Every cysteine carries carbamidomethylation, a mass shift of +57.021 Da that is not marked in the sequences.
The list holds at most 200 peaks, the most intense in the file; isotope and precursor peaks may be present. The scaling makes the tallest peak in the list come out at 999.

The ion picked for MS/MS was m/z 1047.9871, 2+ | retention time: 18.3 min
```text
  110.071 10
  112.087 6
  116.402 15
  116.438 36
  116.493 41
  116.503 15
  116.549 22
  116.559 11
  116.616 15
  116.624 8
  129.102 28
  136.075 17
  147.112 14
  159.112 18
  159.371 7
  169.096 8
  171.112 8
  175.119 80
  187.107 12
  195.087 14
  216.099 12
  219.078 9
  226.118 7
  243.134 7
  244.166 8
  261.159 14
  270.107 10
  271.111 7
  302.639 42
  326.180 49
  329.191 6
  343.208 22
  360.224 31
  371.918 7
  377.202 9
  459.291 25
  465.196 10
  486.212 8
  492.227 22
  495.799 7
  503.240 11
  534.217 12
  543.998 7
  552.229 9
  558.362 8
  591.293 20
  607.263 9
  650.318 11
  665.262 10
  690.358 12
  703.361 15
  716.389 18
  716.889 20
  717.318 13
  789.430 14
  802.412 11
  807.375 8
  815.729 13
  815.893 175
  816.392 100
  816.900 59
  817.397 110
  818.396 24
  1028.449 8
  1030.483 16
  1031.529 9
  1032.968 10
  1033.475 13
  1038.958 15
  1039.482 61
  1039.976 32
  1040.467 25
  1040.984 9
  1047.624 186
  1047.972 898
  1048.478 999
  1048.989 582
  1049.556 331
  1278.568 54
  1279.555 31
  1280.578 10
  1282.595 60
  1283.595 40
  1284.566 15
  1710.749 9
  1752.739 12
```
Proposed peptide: SVYDSMLPNRDNSLCPAR (99%)
PTMs: only the fixed ones
Calculated monoisotopic mass: 2093.9623 Da
Backbone bonds with an ion: 9 of 17
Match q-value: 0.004
Source protein: chitinase (LOC100829018, I1I5T0)
Residues: 31-48
Precursor neutral mass: 2093.960 Da
Order taken from the database: S1-V2, Y3-D4, M6-L7, P8-D11, S13-L14, P16-A17
Assigned peaks: 112.087 -> imm(R-NH3), 136.075 -> imm(Y), 159.112 -> a2+, 169.096 -> b2-H2O+, 175.119 -> y1+, 187.107 -> b2+, 219.078 -> SM internal, 326.180 -> y3-NH3+, 343.208 -> y3+, 465.196 -> b4+, 486.212 -> y4-NH3+, 503.240 -> y4+, 534.217 -> b5-H2O+, 552.229 -> b5+, 650.318 -> y11++, 665.262 -> b6-H2O+, 703.361 -> y6+, 807.375 -> y14-NH3++, 815.893 -> y14++, 816.392 -> y14++ 13C, 816.900 -> y14++ 13C2, 817.397 -> y7+, 818.396 -> y7+ 13C, 1039.482 -> prec-NH3++, 1039.976 -> prec-NH3++ 13C, 1278.568 -> b11+, 1282.595 -> y11-NH3+, 1283.595 -> y11-NH3+ 13C

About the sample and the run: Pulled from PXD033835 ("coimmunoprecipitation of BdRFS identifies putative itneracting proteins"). The biological material was derived from Brachypodium distachyon. The study looks for proteins that interact with the Brachypodium distachyon Regulator of Stress and Flowering protein (BdRFS) in healthy leaf tissue. An N-terminally His-SUMO-tagged BdRFS, truncated by its first 45 residues to make it soluble, was used as bait for co-immunoprecipitation, and the eluted proteins were identified by LC-MS/MS. The sample: material: leaf; health: healthy; extract: co-immunoprecipitation eluate, in-gel trypsin digest. Digestion of the proteins employed trypsin. MS instrument: Q Exactive HF | fragmentation: HCD.